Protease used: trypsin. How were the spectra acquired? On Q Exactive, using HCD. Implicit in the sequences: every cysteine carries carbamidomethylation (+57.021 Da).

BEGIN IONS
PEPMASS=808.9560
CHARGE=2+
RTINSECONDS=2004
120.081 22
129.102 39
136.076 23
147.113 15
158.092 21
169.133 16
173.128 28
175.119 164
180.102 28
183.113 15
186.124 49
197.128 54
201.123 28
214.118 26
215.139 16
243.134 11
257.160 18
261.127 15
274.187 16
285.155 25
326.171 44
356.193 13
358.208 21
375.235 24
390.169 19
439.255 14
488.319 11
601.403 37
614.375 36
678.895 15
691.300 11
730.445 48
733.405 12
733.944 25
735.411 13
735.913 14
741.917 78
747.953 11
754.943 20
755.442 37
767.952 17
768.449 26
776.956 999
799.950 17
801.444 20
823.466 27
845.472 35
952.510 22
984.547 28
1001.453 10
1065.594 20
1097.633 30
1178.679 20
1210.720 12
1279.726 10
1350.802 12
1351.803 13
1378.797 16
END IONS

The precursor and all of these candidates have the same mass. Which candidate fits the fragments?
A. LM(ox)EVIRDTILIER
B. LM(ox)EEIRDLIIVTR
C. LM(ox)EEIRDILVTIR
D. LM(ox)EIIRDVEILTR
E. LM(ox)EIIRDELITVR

E: LM(ox)EIIRDELITVR. How many b and y ions does each candidate match? 5 for A, 8 for B, 7 for C, 7 for D and 11 for E.

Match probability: 0.99
Peak annotations:
776.956	parent-CH4SO 2+
175.119	y1
197.128	b2-CH4SO
730.445	y6
326.171	b3-CH4SO
601.403	y5
614.375	y10 2+
845.472	y7
1097.633	y9-NH3
984.547	y8-NH3
823.466	b7-CH4SO
375.235	y3
952.510	b8-CH4SO
158.092	y1-NH3
358.208	y3-NH3
1178.679	b10-CH4SO
1065.594	b9-CH4SO
390.169	b3
257.160	y2-NH3
799.950	parent-H2O 2+
1378.797	b12-CH4SO
274.187	y2
678.895	y11 2+
261.127	b2
439.255	b4-CH4SO
1210.720	y10-NH3
488.319	y4
1279.726	b11-CH4SO